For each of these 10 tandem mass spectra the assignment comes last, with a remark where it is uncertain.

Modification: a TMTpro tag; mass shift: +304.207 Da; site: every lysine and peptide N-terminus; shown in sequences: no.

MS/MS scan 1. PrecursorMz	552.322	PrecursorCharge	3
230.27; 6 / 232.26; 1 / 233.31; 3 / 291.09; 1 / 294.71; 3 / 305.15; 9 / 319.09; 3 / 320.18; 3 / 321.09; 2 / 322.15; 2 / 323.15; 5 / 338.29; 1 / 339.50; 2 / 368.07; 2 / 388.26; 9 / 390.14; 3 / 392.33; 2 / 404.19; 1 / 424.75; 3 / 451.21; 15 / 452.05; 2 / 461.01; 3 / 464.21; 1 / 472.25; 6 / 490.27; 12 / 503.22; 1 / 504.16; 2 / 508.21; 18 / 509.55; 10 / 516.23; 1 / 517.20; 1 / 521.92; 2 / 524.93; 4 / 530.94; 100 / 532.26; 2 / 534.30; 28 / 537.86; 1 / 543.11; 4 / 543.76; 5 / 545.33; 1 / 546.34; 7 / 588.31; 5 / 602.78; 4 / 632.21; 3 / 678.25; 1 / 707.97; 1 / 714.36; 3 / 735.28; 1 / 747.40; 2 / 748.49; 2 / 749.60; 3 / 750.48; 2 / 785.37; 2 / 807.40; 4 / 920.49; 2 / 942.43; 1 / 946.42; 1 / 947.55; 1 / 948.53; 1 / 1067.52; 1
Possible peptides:
  M(+15.99)ILEIM(+15.99)HK, very likely, 90%
Modifications: oxidation on M1 and oxidation on M6
Formula: C61[13C]14H129N13[15N]4O19S2
Explained intensity: 19%
Bonds covered: 4 of 7
Residues whose order the peaks leave open: M1-E4
Peak annotations: y1 at 451.21, y2 at 588.31, y2^2 at 294.71, y4^2 at 424.75, b4 at 807.40, b5^2 at 461.01, b6^2 at 534.30, y1 iso1 at 452.05

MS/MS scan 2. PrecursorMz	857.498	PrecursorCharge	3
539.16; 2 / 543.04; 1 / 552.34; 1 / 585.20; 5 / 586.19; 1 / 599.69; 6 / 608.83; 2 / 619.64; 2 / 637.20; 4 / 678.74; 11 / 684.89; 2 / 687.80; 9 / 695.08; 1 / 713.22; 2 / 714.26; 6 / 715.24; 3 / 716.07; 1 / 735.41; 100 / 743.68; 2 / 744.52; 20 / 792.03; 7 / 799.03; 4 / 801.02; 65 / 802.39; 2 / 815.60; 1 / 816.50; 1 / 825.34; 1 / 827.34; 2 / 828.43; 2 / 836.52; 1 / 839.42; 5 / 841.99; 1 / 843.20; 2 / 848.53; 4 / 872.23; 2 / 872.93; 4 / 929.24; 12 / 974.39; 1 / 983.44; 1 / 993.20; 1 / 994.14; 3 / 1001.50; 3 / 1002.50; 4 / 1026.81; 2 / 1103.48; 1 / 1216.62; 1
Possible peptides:
  VLLPEGGITAIVEFLEPLEAR, very likely, 90%
Modifications: only the fixed ones
Formula: C113[13C]7H197N25[15N]2O34
Explained intensity: 70%
Bonds covered: 5 of 20
Residues whose order the peaks leave open: V1-G7, T9-E13, F14-L15, P17-R21
Peak annotations: y5 at 585.20, y6 at 714.26, y13^2 at 744.52, y14^2 at 801.02, b13^2 at 799.03, b15^2 at 929.24, y13-H2O^2 at 735.41, y14-H2O^2 at 792.03, y5 iso1 at 586.19, y6 iso1 at 715.24

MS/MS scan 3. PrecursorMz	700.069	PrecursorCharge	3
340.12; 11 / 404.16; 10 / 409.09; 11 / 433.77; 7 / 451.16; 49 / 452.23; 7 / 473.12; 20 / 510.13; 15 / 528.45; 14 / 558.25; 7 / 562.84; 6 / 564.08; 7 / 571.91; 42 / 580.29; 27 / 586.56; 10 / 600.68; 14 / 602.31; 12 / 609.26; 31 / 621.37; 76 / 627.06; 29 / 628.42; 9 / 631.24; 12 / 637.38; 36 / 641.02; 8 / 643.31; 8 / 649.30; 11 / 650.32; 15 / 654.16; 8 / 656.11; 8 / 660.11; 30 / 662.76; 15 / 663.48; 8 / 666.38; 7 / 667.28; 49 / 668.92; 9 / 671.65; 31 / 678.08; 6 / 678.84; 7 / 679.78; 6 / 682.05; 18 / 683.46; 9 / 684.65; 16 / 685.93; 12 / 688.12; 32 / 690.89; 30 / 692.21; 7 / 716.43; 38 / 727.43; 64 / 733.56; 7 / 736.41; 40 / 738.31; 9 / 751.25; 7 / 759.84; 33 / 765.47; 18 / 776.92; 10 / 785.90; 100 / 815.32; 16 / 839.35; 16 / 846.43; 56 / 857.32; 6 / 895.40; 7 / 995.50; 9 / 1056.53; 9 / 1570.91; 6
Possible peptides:
  GLEEIPIFDISEK, near certain, 99%
Modifications: only the fixed ones
Formula: C84[13C]14H158N16[15N]4O29
Explained intensity: 32%
Bonds covered: 8 of 12
Residues whose order the peaks leave open: G1-E4, P6-I7
Peak annotations: y1 at 451.16, y2 at 580.29, y3 at 667.28, y5 at 895.40, y8^2 at 627.06, y9^2 at 683.46, b4 at 733.56, b5 at 846.43, b7 at 1056.53, b8^2 at 602.31, b9^2 at 660.11, b10^2 at 716.43, b11^2 at 759.84, y3-H2O at 649.30, y3-NH3 at 650.32, b12-H2O^2 at 815.32, y1 iso1 at 452.23

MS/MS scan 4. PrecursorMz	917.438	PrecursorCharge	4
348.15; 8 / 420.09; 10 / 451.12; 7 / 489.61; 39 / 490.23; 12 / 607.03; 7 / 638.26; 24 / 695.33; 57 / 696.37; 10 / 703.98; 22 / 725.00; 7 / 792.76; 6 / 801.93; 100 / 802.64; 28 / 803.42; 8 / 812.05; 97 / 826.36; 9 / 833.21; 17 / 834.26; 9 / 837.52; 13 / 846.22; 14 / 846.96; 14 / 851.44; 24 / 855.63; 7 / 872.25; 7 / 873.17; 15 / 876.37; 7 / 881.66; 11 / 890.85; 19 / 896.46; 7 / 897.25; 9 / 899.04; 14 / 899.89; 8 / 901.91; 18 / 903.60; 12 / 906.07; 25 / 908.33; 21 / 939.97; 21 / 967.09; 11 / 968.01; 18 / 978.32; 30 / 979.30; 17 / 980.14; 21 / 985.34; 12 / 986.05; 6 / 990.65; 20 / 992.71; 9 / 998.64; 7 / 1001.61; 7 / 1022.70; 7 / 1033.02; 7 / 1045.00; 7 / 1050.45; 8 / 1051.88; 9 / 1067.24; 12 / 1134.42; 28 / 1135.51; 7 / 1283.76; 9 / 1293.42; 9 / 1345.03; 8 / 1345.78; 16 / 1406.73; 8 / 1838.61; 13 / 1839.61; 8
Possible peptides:
  DPDSNPYSLLDTSEPEPPVDSEPGEPPPASAR, very likely, 90%
Modifications: only the fixed ones
Formula: C152[13C]7H241N37[15N]2O60
Explained intensity: 42%
Bonds covered: 9 of 31
Residues whose order the peaks leave open: P2-N5, P6-L9, D11-T12, S13-E14, P15-E16, P17-E22, P23-E25, P26-R32
Peak annotations: y7 at 695.33, y7^2 at 348.15, y10 at 978.32, y10^2 at 489.61, y16^2 at 801.93, y20^2 at 1022.70, b1 at 420.09, b5 at 833.21, b9 at 1293.42, b10 at 1406.73, b12^2 at 812.05, b14 at 1838.61, b16^2 at 1033.02, b22^2 at 1345.03, y16-H2O^2 at 792.76, y7 iso1 at 696.37, b5 iso1 at 834.26, b14 iso1 at 1839.61

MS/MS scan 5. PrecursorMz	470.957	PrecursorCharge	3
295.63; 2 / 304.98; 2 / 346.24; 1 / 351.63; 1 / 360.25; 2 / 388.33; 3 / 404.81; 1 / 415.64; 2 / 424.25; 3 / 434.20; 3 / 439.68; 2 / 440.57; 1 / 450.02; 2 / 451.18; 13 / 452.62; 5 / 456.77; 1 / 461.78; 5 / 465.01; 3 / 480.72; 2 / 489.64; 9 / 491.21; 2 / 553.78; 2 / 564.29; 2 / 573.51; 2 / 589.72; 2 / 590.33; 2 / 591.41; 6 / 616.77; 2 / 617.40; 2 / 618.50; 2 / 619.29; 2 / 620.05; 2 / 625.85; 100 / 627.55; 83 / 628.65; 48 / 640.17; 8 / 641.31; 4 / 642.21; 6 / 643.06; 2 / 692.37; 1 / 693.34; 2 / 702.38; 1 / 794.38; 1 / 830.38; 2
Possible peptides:
  ERDAAIK, very likely, 90%
Modifications: only the fixed ones
Formula: C49[13C]14H109N13[15N]4O18
Explained intensity: 11%
Bonds covered: 4 of 6
Residues whose order the peaks leave open: D3-A5
Peak annotations: y1 at 451.18, y2 at 564.29, y6^2 at 489.64, b2 at 590.33, b5^2 at 424.25, y3-H2O at 617.40, b5-NH3 at 830.38, prec-H2O^3 at 465.01

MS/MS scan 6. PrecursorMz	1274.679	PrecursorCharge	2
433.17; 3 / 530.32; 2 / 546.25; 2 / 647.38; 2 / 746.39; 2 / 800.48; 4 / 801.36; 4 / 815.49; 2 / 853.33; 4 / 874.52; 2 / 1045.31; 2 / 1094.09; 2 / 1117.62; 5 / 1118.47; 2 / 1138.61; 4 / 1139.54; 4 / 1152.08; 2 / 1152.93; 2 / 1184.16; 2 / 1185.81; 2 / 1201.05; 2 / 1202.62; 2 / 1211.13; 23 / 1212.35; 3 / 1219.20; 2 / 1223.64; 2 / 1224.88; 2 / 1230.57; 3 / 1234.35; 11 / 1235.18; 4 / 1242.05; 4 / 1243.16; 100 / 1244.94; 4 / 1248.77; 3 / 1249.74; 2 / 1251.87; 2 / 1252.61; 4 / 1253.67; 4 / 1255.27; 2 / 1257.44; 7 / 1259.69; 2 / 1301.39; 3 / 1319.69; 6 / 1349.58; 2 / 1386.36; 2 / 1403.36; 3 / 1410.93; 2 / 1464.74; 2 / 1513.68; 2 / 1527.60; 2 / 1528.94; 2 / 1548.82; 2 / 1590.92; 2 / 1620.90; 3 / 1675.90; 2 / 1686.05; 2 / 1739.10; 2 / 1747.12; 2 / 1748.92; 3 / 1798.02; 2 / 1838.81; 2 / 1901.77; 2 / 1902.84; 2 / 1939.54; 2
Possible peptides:
  QLTVQM(+15.99)M(+15.99)QNPQILAALQER, very likely, 90%
Modifications: oxidation on M6 and oxidation on M7
Formula: C102[13C]7H187N29[15N]2O34S2
Explained intensity: 11%
Bonds covered: 7 of 18
Residues whose order the peaks leave open: V4-Q5, M6-Q8, P10-I12, L13-R19
Peak annotations: y7 at 800.48, y10 at 1138.61, y11 at 1252.61, y16 at 1901.77, b1 at 433.17, b2 at 546.25, b3 at 647.38, b5 at 874.52, b12 at 1748.92, y10 iso1 at 1139.54, y16 iso1 at 1902.84

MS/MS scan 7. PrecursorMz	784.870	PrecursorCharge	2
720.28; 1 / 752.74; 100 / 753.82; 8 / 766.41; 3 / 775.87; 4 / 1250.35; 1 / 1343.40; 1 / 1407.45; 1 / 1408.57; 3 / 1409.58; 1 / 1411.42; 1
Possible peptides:
  SM(+15.99)AGYYQESGR, toss-up, 60%
Peak annotations: prec-H2O^2 at 775.87

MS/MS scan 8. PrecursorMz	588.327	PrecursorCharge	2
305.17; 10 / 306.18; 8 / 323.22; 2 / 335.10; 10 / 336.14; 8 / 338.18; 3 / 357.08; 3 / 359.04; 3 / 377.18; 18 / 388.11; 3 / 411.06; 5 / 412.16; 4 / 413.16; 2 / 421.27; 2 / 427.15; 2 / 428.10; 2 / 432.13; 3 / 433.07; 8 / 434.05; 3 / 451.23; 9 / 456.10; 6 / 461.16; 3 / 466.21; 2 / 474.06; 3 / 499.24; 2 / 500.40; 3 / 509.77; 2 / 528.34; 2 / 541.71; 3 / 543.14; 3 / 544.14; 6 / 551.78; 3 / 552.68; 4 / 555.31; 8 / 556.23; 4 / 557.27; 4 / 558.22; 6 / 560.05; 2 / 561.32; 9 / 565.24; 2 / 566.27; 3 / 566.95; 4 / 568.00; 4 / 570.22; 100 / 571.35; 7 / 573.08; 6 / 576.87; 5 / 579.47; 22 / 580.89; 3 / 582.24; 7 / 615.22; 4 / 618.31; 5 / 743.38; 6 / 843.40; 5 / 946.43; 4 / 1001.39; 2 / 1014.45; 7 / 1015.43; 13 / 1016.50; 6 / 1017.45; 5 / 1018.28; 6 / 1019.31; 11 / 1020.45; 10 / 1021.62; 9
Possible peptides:
  QQGPGAGTR, very likely, 90%
Modifications: only the fixed ones
Formula: C42[13C]7H83N15[15N]2O16
Explained intensity: 17%
Bonds covered: 6 of 8
Residues whose order the peaks leave open: G5-A6, G7-T8
Peak annotations: y5 at 461.16, y6 at 558.22, y7 at 615.22, y8 at 743.38, b1 at 433.07, b2 at 561.32, b3 at 618.31, b6 at 843.40, b8 at 1001.39, prec-H2O^2 at 579.47, b1 iso1 at 434.05

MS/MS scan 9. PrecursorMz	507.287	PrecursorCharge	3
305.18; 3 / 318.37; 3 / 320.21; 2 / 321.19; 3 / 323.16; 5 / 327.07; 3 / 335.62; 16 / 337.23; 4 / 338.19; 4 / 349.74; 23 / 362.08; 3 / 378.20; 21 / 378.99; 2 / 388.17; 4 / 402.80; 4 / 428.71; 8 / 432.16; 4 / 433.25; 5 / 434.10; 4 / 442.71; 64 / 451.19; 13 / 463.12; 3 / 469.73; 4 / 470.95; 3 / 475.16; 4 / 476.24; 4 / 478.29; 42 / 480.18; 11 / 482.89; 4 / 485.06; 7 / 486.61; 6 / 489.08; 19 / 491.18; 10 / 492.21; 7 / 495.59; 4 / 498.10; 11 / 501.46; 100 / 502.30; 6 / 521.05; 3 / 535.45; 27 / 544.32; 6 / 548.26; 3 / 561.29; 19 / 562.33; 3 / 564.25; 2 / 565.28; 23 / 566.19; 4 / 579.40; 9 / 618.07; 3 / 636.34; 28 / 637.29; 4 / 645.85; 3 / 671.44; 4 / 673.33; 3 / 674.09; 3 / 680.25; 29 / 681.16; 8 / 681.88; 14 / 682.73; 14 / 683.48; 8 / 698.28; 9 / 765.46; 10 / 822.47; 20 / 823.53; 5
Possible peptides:
  QQHGEANK, near certain, 99%
Modifications: only the fixed ones
Formula: C52[13C]14H108N16[15N]4O20
Explained intensity: 65%
Bonds covered: 6 of 7
Residues whose order the peaks leave open: Q1-Q2
Peak annotations: y1 at 451.19, y2 at 565.28, y3 at 636.34, y4 at 765.46, y5 at 822.47, y6^2 at 480.18, b2 at 561.29, b3 at 698.28, b3^2 at 349.74, b4^2 at 378.20, b5^2 at 442.71, b6^2 at 478.29, b3-H2O at 680.25, b7^2 or y7-H2O^2 at 535.45, prec-H2O^3 at 501.46, b2 iso1 at 562.33, y2 iso1 at 566.19, y3 iso1 at 637.29, b3-H2O iso1 at 681.16, y5 iso1 at 823.53

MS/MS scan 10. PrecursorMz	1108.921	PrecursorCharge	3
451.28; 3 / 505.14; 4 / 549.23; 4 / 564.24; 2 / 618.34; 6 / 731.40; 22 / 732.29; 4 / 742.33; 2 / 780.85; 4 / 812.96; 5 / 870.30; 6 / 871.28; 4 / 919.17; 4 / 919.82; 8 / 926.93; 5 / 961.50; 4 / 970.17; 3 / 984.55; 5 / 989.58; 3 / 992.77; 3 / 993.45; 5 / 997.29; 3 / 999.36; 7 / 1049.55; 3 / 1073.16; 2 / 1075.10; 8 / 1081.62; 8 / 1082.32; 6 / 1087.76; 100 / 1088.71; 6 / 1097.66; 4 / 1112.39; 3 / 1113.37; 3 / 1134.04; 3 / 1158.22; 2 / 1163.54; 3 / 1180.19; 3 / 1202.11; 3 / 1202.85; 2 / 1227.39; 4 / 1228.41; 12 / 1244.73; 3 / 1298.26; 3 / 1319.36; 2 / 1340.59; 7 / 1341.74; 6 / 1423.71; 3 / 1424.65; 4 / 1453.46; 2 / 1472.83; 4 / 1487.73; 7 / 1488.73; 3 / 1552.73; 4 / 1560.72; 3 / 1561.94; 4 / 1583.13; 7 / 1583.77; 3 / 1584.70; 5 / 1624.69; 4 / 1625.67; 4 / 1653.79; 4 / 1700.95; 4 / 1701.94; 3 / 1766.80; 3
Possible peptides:
  AEIIPGVLFIDEVHM(+15.99)LDIESFSFLNR, near certain, 99%
Modifications: oxidation on M15
Formula: C147[13C]7H239N33[15N]2O44S
Explained intensity: 33%
Bonds covered: 12 of 25
Residues whose order the peaks leave open: A1-E2, P5-L8, I10-D11, E12-V13, D17-I18, S20-S22, F23-R26
Peak annotations: y4 at 549.23, y7 at 870.30, y8 at 999.36, y11 at 1340.59, y12 at 1487.73, y13 at 1624.69, y13^2 at 812.96, y15^2 at 926.93, b2 at 505.14, b4 at 731.40, b8 at 1097.66, b9 at 1244.73, b11 at 1472.83, b13 at 1700.95, b16^2 at 1049.55, b18^2 at 1163.54, b19^2 at 1228.41, b4 iso1 at 732.29, y7 iso1 at 871.28, y11 iso1 at 1341.74, y12 iso1 at 1488.73, y13 iso1 at 1625.67, b13 iso1 at 1701.94

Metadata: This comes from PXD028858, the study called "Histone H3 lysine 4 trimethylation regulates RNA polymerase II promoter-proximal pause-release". Source organism: Mus musculus. The study asks how acute loss of H3K4me3, induced by auxin-triggered degradation of the SET1/COMPASS subunit DPY30 in mouse embryonic stem cells, affects RNA polymerase II transcription. In this dataset the RNA polymerase II interactome is compared between DMSO-treated (0 h) and auxin-treated (8 h) DPY30-mAID cells, using RNA polymerase II and IgG immunoprecipitations quantified together by TMTpro multiplexing. Experimental condition: strain: E14 embryonic stem cells, DPY30-mAID; material: cells; extract: immunoprecipitate; mixed conditions: vehicle (DMSO) 0 h and auxin 8 h; anti-RNA polymerase II and IgG control pull-downs. The protease here was trypsin. Fragmentation: CID; instrument: Orbitrap Fusion Lumos. Fragment tolerance: 0.5 m/z.